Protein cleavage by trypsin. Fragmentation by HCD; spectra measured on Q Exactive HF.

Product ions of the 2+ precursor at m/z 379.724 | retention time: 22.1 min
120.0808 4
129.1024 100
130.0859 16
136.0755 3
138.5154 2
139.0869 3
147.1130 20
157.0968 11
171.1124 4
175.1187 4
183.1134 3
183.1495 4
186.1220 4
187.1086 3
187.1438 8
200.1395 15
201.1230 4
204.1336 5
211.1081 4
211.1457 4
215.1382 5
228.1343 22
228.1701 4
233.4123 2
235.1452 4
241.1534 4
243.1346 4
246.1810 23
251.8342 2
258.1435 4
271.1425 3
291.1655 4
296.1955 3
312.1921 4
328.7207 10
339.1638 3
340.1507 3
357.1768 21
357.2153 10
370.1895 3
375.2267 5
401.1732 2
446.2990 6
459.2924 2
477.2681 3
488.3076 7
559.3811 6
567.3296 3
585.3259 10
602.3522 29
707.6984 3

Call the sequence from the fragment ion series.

Precursor m/z 379.724 at 2+ works out to 757.433 Da neutral mass.

With water plus a proton (19.018) as the starting point, the y ladder from the C-terminus reads:
y1 147.1130: +128.0952 = K
y2 246.1810: +99.0680 = V
y3 375.2267: +129.0457 = E
y4 488.3076: +113.0809 = L/I
y5 602.3522: +114.0446 = N
From the end of the y ladder to the whole peptide (MH+): 156.09 = a mass that would fit R, or G + V

b series read N-terminus first; origin at a proton (1.007):
b 157.0968: +156.0895 = a mass that would fit R, or G + V
b 271.1425: +114.0457 = N

From these steps alone: [156.0895 Da]NLEVK. Each L may be isoleucine.

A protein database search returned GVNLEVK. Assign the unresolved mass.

- GV: calculated 156.090, observed 156.0895
Total: 757.433 Da calculated, 757.433 Da from the precursor.

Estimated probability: 0.95
Explained peaks: y1 +K 147.1130; y2 +V 246.1810; y3 +E 375.2267; y4 +L 488.3076; y5 +N 602.3522; b2 +GV 157.0968; b3 +N 271.1425; y1-NH3 130.0859; y2-H2O 228.1701; y3-H2O 357.2153; y5-NH3 585.3259; b2-H2O 139.0869; a2 129.1024; internal-NL-CO 200.1395; internal-LE-CO 215.1382; internal-NL 228.1343; internal-LE 243.1346; internal-NLE-H2O 339.1638; internal-NLE 357.1768